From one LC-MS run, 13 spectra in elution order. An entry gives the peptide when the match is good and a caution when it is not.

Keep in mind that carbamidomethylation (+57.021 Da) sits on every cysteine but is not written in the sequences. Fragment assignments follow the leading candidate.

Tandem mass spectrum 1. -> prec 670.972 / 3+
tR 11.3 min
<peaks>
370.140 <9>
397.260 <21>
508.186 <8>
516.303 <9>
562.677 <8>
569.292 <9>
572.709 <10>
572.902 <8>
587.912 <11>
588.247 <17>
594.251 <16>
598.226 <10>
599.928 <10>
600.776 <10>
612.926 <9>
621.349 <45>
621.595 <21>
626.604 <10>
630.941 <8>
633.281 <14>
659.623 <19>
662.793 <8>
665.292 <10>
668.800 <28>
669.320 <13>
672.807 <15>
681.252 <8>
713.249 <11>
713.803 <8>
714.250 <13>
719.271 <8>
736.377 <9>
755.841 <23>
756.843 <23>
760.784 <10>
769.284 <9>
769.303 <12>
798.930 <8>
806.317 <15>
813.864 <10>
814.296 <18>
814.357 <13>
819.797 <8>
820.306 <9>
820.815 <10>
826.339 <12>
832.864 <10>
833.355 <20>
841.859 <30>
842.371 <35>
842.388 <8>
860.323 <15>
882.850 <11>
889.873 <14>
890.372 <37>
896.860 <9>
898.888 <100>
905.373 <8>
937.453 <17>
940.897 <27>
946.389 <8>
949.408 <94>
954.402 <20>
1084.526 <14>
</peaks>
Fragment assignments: none
Peptide call: no peptide assigned

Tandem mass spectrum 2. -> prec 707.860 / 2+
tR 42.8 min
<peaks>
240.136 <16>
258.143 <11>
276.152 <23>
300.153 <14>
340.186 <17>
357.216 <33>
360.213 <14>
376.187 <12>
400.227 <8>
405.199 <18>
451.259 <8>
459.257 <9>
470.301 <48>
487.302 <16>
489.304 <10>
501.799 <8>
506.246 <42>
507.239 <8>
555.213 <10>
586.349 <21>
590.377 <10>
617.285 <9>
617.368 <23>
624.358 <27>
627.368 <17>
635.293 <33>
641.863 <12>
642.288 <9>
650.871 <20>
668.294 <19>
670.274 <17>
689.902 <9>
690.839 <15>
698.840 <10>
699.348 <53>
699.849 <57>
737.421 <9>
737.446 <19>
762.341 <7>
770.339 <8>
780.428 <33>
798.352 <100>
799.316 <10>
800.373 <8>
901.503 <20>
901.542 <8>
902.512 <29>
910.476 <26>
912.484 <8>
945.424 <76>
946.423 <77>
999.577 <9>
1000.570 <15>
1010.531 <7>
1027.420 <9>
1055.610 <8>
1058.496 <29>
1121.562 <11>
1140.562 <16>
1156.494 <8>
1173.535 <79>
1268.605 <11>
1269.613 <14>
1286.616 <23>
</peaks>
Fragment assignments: none
Peptide call: not identified

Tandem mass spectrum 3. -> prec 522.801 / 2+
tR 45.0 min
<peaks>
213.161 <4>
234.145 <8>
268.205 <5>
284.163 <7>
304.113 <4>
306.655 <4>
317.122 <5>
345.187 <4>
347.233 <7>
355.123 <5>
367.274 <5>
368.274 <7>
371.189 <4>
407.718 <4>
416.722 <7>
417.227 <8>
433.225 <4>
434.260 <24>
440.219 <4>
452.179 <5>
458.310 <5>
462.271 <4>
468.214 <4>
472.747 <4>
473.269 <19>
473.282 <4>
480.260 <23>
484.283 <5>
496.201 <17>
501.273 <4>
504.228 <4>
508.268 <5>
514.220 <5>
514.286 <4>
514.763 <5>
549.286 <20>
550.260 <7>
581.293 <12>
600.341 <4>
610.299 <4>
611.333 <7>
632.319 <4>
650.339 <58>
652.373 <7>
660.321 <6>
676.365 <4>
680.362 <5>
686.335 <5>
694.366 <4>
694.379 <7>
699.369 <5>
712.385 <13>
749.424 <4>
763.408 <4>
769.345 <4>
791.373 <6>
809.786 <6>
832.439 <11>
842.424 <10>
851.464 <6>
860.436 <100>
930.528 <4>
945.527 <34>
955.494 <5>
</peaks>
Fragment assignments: 234.145 [y2] | 347.233 [y3] | 434.260 [y4] | 549.286 [y5] | 650.339 [y6] | 763.408 [y7] | 832.439 [y8] | 416.722 [y8^2+] | 945.527 [y9] | 473.269 [y9^2+] | 213.161 [b2] | 611.333 [b6] | 417.227 [y4-NH3] | 632.319 [y6-H2O] | 407.718 [y8-H2O^2+] | 680.362 [b7-H2O] | 514.286 [p-NH3^2+] | 304.113 [int(TDS)]
Peptide call: VLS(-18.01)LTDSISK
Certainty: probable

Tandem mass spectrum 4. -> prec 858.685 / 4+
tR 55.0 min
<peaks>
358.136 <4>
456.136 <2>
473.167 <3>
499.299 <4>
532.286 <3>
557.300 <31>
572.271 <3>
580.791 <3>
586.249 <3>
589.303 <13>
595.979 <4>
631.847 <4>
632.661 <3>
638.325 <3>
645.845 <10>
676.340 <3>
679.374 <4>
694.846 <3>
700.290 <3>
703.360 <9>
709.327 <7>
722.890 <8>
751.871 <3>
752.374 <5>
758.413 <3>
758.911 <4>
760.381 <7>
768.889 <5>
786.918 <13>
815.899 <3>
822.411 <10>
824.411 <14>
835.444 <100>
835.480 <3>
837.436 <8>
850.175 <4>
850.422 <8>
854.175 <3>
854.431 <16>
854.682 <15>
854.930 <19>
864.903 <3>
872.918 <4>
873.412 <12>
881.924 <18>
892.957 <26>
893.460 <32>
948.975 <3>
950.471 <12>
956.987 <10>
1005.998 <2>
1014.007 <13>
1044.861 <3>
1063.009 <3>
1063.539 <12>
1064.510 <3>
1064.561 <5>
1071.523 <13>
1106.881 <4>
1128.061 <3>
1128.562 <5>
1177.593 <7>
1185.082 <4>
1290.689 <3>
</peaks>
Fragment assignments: 499.299 [y4] | 679.374 [y12^2+] | 835.444 [y16^2+] | 557.300 [y16^3+] | 892.957 [y17^2+] | 956.987 [y18^2+] | 638.325 [y18^3+] | 1014.007 [y19^2+] | 676.340 [y19^3+] | 1071.523 [y20^2+] | 1128.061 [y21^2+] | 752.374 [y21^3+] | 1185.082 [y22^2+] | 1044.861 [y29^3+] | 1106.881 [y31^3+] | 572.271 [b6] | 709.327 [b7] | 822.411 [b8] | 950.471 [b9] | 532.286 [b10^2+] | 1177.593 [b11] | 589.303 [b11^2+] | 1290.689 [b12] | 645.845 [b12^2+] | 703.360 [b13^2+] | 760.381 [b14^2+] | 824.411 [b15^2+] | 881.924 [b16^2+] | 1063.009 [y20-NH3^2+] | 580.791 [b11-NH3^2+] | 694.846 [b13-NH3^2+] | 751.871 [b14-NH3^2+] | 815.899 [b15-NH3^2+] | 872.918 [b16-H2O^2+] | 873.412 [b16-NH3^2+] | 854.175 [p-H2O^4+] | 854.431 [p-NH3^4+] | 358.136 [int(DNQ)] | 473.167 [int(DNQD)] | 854.682 [p-NH3^4+ iso1] | 854.930 [p-NH3^4+ iso2] | 893.460 [y17^2+ iso1] | 1128.562 [y21^2+ iso1]
Peptide call: LGESNAHIQLNLDNQDASAT(-18.01)GRPTFTQAPQVR
Certainty: outside chance
Could also be: LGESNAHIQLNLDNQDAS(-18.01)ATGRPTFTQAPQVR (outside chance)

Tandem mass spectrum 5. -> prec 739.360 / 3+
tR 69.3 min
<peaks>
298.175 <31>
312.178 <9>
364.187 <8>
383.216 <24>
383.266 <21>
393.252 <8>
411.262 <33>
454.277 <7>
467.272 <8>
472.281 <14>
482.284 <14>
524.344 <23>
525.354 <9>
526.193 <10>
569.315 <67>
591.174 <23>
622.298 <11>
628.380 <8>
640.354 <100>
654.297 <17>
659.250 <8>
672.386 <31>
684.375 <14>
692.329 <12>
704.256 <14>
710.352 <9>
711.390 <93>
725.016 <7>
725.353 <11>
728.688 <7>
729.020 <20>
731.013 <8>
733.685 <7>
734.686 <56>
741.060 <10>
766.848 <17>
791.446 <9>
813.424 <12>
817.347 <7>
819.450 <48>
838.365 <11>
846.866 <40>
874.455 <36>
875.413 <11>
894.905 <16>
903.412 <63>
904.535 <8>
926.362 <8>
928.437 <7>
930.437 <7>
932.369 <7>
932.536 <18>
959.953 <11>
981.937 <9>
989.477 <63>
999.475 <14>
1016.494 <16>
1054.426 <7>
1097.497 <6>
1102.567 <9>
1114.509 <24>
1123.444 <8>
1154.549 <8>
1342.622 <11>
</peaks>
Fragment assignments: none
Peptide call: no peptide assigned

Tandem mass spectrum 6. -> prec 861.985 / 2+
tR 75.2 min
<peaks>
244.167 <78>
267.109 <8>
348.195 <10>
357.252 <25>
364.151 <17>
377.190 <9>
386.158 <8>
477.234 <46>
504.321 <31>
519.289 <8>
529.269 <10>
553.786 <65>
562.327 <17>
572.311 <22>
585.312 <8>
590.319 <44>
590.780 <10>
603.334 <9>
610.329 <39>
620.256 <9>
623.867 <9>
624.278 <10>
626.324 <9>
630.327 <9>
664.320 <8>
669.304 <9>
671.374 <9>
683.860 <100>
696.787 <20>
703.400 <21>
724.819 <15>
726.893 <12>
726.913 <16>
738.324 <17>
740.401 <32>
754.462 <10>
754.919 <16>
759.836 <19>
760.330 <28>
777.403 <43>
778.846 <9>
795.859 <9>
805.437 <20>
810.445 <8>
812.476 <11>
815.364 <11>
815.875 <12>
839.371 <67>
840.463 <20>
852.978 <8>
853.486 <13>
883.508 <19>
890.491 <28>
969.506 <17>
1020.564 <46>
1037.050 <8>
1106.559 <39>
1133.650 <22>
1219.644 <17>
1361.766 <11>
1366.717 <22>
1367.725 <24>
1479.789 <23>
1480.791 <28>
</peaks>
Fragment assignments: none
Peptide call: no reliable match

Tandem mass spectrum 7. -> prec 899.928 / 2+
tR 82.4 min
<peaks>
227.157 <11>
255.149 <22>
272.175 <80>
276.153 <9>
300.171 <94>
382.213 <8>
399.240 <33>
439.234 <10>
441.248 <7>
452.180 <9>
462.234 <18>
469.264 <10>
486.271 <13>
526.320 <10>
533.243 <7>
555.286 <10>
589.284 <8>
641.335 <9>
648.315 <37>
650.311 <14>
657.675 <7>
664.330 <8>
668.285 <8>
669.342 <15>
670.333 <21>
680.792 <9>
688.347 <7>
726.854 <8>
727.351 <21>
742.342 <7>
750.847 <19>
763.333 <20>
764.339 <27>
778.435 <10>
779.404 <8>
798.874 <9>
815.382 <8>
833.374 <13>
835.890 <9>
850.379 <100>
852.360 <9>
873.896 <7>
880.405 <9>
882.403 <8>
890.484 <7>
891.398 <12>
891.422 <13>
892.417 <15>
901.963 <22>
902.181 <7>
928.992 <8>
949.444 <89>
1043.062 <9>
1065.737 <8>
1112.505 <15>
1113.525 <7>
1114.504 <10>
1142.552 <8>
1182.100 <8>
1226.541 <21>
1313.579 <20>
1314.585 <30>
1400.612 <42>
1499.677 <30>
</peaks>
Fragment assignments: 276.153 [y2] | 462.234 [y3] | 648.315 [y4] | 763.333 [y5] | 850.379 [y6] | 949.444 [y7] | 1112.505 [y8] | 1226.541 [y9] | 1313.579 [y10] | 1400.612 [y11] | 1499.677 [y12] | 300.171 [b2] | 399.240 [b3] | 486.271 [b4] | 555.286 [b5-H2O] | 669.342 [b6-H2O] | 833.374 [b7-NH3] | 272.175 [a2] | 891.422 [p-NH3^2+] | 452.180 [int(SSNY)] | 1314.585 [y10 iso1]
Peptide call: WIVSSNYVSDWWEK
Certainty: favoured

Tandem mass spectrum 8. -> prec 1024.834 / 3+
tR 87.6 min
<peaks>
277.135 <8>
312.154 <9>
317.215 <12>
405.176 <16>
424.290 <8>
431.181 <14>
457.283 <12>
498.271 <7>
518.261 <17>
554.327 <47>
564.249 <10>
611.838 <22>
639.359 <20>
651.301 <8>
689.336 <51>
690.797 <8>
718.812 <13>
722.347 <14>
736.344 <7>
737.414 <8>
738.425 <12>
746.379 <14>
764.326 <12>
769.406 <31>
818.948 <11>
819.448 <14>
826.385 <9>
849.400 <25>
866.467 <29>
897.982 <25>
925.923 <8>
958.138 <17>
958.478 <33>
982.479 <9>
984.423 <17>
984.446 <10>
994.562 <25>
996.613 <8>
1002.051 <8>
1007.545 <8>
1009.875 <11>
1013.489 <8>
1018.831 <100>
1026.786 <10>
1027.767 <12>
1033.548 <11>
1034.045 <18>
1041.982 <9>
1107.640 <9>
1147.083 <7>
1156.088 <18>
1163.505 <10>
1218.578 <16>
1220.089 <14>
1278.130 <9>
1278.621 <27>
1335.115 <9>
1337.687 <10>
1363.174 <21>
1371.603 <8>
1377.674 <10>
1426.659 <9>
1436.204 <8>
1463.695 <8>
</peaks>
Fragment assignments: 317.215 [y3] | 405.176 [b4] | 518.261 [b5] | 764.326 [b7] | 1163.505 [b10] | 718.812 [b13^2+] | 1377.674 [b25^2+] | 457.283 [y5-H2O]
Peptide call: EAFGLMDQDRDGTISLDDLKEVFASLGK with an M+2 precursor
Certainty: outside chance
Could also be: EAFGLMDQ(+0.98)DRDGTISLDDLKEVFASLGK with an M+1 precursor (outside chance)

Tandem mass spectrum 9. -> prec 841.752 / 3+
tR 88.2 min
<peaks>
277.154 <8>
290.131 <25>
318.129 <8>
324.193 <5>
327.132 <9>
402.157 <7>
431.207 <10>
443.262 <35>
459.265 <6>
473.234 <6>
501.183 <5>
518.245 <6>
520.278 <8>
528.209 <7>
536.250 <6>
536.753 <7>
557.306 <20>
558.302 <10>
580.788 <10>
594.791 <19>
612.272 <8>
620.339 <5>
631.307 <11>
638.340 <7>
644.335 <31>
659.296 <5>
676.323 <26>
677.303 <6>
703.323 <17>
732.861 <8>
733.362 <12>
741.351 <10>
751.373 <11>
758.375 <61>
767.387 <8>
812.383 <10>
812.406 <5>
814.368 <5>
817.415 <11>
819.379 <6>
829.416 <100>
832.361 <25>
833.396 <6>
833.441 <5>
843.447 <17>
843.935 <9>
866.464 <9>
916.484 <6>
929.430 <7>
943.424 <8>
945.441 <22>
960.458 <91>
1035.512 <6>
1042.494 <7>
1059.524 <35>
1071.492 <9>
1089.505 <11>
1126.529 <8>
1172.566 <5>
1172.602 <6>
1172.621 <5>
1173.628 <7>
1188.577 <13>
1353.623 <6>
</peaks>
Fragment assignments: 758.375 [y7] | 829.416 [y8] | 960.458 [y9] | 1059.524 [y10] | 1172.602 [y11] | 318.129 [b2] | 431.207 [b3] | 518.245 [b4] | 703.323 [b6] | 832.361 [b7] | 945.441 [b8] | 1089.505 [b10] | 1188.577 [b11] | 644.335 [y6-NH3] | 741.351 [y7-NH3] | 812.383 [y8-NH3] | 943.424 [y9-NH3] | 1042.494 [y10-NH3] | 814.368 [b7-H2O] | 1071.492 [b10-H2O] | 290.131 [a2] | 277.154 [int(YL)]
Peptide call: MWISNAEISGVYLVMAN(-17.03)SNP(+15.99)TVK
Certainty: favoured

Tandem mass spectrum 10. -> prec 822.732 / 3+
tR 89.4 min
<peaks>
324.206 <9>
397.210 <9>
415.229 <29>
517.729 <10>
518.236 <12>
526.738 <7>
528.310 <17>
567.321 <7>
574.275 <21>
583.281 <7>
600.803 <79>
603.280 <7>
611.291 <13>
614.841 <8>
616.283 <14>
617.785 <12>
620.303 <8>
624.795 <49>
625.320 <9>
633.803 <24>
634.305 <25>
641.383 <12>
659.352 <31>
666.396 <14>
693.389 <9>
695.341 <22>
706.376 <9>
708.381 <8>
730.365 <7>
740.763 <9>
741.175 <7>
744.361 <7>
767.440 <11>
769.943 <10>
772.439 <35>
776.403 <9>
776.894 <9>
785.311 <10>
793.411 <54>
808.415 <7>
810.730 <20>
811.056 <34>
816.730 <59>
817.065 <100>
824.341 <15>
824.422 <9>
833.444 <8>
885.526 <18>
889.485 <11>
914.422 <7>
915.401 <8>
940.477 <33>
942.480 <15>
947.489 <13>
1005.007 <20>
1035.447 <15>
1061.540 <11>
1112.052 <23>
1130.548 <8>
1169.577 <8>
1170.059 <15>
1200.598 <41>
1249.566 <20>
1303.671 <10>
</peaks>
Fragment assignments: none
Peptide call: none found

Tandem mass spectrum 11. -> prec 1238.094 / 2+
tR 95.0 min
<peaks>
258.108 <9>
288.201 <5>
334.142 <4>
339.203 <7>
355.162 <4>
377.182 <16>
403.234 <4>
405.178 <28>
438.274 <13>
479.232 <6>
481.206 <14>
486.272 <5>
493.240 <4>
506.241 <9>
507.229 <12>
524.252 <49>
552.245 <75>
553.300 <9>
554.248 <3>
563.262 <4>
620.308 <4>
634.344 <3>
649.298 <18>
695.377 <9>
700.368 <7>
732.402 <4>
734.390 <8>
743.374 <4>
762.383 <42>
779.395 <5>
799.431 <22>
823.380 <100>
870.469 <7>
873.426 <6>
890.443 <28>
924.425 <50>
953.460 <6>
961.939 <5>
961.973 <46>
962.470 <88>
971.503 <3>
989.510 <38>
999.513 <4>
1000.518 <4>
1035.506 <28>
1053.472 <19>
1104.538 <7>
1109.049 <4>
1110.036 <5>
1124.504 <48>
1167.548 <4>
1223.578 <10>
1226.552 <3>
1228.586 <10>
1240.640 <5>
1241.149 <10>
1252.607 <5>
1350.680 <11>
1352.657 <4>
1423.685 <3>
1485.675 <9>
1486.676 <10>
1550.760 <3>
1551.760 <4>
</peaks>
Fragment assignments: none
Peptide call: not identified

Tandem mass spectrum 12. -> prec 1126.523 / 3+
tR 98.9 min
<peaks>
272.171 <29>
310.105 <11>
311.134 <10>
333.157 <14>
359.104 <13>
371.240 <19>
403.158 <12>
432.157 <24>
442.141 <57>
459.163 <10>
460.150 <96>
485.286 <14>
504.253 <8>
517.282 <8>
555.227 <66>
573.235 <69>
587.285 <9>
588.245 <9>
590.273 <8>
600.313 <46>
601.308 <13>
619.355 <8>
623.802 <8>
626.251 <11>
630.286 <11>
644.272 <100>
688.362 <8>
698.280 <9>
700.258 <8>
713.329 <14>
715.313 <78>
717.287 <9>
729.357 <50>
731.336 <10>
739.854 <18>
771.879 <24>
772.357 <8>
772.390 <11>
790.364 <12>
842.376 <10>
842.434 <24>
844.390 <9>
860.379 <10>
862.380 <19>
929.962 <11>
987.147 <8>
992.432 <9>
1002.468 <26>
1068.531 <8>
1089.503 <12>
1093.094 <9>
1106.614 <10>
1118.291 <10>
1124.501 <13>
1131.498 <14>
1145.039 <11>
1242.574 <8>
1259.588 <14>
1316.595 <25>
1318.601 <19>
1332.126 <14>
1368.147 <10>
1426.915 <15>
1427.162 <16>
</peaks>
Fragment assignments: 272.171 [y2] | 371.240 [y3] | 485.286 [y4] | 600.313 [y5] | 729.357 [y6] | 842.434 [y7] | 1002.468 [y8] | 1131.498 [y9] | 1259.588 [y10] | 630.286 [y10^2+] | 1316.595 [y11] | 771.879 [y13^2+] | 1145.039 [y19^2+] | 1332.126 [y22^2+] | 359.104 [b3] | 460.150 [b4] | 573.235 [b5] | 644.272 [b6] | 715.313 [b7] | 862.380 [b8] | 1089.503 [b10] | 442.141 [b4-H2O] | 555.227 [b5-H2O] | 626.251 [b6-H2O] | 698.280 [b7-NH3] | 432.157 [a4] | 333.157 [int(AFN)]
Peptide call: CTN(-17.03)TLAAFNLETNSWELLGQECLEDNVPR
Certainty: favoured

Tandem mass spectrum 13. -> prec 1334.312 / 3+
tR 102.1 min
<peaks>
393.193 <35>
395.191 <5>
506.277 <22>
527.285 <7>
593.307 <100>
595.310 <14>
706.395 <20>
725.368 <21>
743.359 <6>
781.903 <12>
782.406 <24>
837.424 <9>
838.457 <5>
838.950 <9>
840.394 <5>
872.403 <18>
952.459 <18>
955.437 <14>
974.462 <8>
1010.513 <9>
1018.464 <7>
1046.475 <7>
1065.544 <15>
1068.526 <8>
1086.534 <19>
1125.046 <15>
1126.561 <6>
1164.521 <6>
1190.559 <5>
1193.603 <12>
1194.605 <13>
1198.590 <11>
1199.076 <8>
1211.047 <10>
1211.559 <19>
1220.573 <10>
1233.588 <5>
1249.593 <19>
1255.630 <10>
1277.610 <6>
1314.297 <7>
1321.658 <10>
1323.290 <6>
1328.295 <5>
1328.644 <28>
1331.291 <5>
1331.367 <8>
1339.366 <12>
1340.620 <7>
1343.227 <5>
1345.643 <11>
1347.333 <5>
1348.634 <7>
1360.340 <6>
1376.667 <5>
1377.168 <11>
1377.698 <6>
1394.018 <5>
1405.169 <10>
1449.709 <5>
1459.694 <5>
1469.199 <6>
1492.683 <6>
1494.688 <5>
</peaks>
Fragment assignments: 393.193 [y3] | 506.277 [y4] | 593.307 [y5] | 706.395 [y6] | 837.424 [y7] | 952.459 [y8] | 1065.544 [y9] | 1193.603 [y10] | 1321.658 [y11] | 1449.709 [y12] | 725.368 [y12^2+] | 781.903 [y13^2+] | 838.457 [y14^2+] | 1010.513 [y17^2+] | 1199.076 [y20^2+] | 1255.630 [y21^2+] | 527.285 [b5] | 1190.559 [y20-NH3^2+] | 1328.295 [p-NH3^3+] | 782.406 [y13^2+ iso1] | 1194.605 [y10 iso1]
Peptide call: LDALNNDDILYTELFDN(+0.98)DQTILQQQLDMISIMSR with an M+1 precursor
Certainty: uncertain
Could also be: LDALNN(+0.98)DDILYTELFDNDQTILQQQLDMISIMSR with an M+1 precursor (outside chance); LDALNNDDILYTELFDNDQTILQQQLDMISIMSR with an M+2 precursor (outside chance); LDALNNDDILYTELFDNDQ(+0.98)TILQQQLDMISIMSR with an M+1 precursor (outside chance)

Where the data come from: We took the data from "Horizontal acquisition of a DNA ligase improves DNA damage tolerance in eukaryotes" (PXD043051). The sample originates from Adineta vaga. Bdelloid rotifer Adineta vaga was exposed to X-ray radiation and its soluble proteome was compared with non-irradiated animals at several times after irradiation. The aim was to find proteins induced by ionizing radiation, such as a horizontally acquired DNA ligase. Experimental condition: material: whole animal soluble protein extract. Protease for the digest: trypsin. The spectra were recorded on timsTOF Pro.